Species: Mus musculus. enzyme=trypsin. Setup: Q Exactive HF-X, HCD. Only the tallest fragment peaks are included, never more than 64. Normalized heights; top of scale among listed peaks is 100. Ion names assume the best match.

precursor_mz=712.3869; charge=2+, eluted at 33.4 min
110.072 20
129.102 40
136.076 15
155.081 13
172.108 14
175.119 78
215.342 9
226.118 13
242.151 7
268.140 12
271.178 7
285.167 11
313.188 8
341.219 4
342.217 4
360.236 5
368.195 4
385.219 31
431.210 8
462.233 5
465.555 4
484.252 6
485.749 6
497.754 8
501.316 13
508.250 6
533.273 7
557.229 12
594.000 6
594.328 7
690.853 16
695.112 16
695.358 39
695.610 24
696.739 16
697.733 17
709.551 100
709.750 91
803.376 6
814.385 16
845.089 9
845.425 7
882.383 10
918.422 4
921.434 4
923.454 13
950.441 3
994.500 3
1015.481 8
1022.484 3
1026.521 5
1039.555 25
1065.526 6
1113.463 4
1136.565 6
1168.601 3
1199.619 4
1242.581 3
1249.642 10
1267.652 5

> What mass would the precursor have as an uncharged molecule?
1422.759 Da [(m/z − 1.00728) × 2].

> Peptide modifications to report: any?
No, none to report.

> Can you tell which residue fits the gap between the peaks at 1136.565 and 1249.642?
The step is 113.077; leucine or isoleucine (L/I) has residue mass 113.084 and matches it.

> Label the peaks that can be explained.
y1 175.12 | y5 501.32 | y11 1039.56 | y12 1168.60 | y13 1267.65 | b3 385.22 | b9 923.45 | b9(2+) 462.23 | b10 994.50 | b10(2+) 497.75 | b11 1065.53 | b11(2+) 533.27 | b12 1136.57 | b13 1249.64 | y2-NH3 271.18 | y3-NH3 342.22 | b3-NH3 368.20

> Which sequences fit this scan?
RVEPGSPAEAAALR
Certainty: very high

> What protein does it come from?
Na(+)/H(+) exchange regulatory cofactor NHE-RF2 (Nherf2, Q9JHL1), residues 38 to 51.

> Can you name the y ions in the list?
y1, y5, y11, y12 and y13.

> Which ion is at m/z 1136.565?
It is b12 at m/z 1136.565: the first 12 residues (RVEPGSPAEAAA), charge 1+.

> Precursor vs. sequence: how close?
By calculation the m/z is 712.3862, which means an error of +0.9 ppm.